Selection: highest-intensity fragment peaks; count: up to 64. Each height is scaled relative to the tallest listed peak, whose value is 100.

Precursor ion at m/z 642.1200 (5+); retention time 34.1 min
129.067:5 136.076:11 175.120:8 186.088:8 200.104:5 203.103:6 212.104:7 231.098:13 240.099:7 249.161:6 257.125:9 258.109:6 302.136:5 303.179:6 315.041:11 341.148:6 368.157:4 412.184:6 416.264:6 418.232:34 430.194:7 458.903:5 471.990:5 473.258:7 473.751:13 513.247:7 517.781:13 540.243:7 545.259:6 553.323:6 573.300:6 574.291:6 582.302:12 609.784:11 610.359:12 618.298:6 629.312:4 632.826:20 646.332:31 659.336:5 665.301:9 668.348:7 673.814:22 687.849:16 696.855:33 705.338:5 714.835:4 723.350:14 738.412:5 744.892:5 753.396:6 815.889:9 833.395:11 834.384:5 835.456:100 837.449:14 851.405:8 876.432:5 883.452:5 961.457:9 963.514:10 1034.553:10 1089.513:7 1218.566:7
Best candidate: LYQHYQQQQ(deam)QVAGGALGATEAQPQGHLQR (0.85)
Formula: C138H212N44O45 | Calculated monoisotopic mass: 3205.5653 Da | Precursor error: -0.5 ppm | Explained intensity: 75% | Cleavages seen: 20 of 28 | From protein: Class A basic helix-loop-helix protein 15 (BHLHA15, Q7RTS1) | Location: 149-177 | Taxon: Homo sapiens | Residues whose order the peaks leave open: L1-Y5, A12-G14, P23-G25
Explained peaks:
m/z 129.067: internal AG
m/z 136.076: imm(Y)
m/z 175.120: y1
m/z 186.088: internal QG
m/z 200.104: internal AQ
m/z 203.103: internal TE-CO
m/z 231.098: internal TE
m/z 249.161: a2
m/z 257.125: internal QQ
m/z 258.109: internal QQ(deam)
m/z 302.136: internal ATE
m/z 303.179: y2
m/z 416.264: y3
m/z 418.232: y7^2+
m/z 430.194: internal TEAQ
m/z 473.751: y8-NH3^2+
m/z 517.781: y9^2+
m/z 545.259: b8^2+
m/z 553.323: y4
m/z 573.300: y10-H2O^2+
m/z 582.302: y10^2+
m/z 609.784: b9^2+
m/z 632.826: y11^2+
m/z 659.336: y12-H2O^2+
m/z 665.301: b10-NH3^2+
m/z 668.348: y12^2+
m/z 673.814: b10^2+
m/z 687.849: y13-H2O^2+
m/z 696.855: y13^2+
m/z 705.338: b5
m/z 714.835: b11-NH3^2+
m/z 723.350: b11^2+
m/z 753.396: y14^2+
m/z 815.889: b14^2+
m/z 833.395: b6
m/z 835.456: y7
m/z 851.405: b15^2+
m/z 961.457: b7
m/z 963.514: y8
m/z 1034.553: y9
m/z 1089.513: b8
m/z 1218.566: b9

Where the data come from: Sample origin: Homo sapiens. Proteolytic enzyme: trypsin. The fragmentation method was HCD.